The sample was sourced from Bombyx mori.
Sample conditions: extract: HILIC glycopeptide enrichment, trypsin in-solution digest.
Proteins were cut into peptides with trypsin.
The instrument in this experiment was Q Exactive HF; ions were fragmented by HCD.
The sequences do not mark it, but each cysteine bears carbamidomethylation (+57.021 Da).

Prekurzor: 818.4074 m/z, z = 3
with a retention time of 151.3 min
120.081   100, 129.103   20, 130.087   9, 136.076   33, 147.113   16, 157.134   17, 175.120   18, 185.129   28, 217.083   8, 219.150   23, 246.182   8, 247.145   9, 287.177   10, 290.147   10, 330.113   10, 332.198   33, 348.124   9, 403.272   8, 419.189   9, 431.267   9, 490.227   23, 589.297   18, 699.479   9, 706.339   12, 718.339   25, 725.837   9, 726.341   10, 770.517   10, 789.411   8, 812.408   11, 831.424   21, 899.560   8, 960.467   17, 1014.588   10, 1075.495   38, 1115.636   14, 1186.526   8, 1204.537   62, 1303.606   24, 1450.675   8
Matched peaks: Imm-F 120.081, y1-H2O 129.103, y1-NH3 130.087, Imm-Y 136.076, y1 147.113, y2 246.182, b3-H2O 330.113, b3 348.124, y6 699.479, y7 770.517, precursor-H2O 3+ 812.408, y8 899.560, y9 1014.588, y10 1115.636
Peptide: MSEIYSHQSFQTDEALNILVK
Confidence: 90%
PTMs: none | Chemical formula: C108H169N27O36S | Monoisotopic mass: 2452.1944 Da | Bond coverage: 8 of 20 | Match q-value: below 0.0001 | Source protein: Neurochondrin-like protein (A0A8R1WEC6) | Organism: Bombyx mori | Residues whose order the peaks leave open: M1-E3, I4-Q11, L16-L19
Further peaks fit a co-eluting peptide: LAFVEDELEVAEDR/2 at m/z 817.90, with y1 175.120, b2 185.129, y2 290.147, b3 332.198, y3 419.189, b4 431.267, y4 490.227, y5 589.297, y6 718.339, y7 831.424, y8 960.467, y9 1075.495, y10 1204.537, y11 1303.606, y12 1450.675